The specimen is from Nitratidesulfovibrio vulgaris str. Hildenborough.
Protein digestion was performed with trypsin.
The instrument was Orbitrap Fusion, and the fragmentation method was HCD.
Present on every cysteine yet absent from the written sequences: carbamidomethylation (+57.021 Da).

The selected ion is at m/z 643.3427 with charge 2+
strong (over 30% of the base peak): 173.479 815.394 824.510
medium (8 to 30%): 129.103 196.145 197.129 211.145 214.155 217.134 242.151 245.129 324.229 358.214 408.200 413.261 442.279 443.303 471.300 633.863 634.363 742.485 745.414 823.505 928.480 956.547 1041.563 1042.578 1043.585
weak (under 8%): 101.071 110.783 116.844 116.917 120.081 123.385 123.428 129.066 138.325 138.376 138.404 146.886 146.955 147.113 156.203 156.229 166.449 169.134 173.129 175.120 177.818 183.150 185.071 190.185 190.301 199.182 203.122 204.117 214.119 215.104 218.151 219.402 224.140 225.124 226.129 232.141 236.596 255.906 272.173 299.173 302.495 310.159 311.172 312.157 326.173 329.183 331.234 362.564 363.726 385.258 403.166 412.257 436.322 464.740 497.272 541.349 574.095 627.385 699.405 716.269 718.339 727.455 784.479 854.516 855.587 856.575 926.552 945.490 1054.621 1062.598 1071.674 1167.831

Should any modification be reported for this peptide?
No, nothing to report.

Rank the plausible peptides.
#1 FPLLPVEEEGR (confidence 99%)

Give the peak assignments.
120.08: imm F
175.12: y1
217.13: a2
232.14: y2
245.13: b2
324.23: int. PLL
326.17: int. PVE
358.21: b3
408.20: y7^2
443.30: a4
464.74: y8^2
471.30: b4
718.34: y6
815.39: y7
928.48: y8
1041.56: y9
Probably co-isolated: QLSMPVEIIPR (2+, m/z 641.86): b2 242.15, y2 272.17, b3 329.18, y3 385.26, y5 627.39, y7 823.51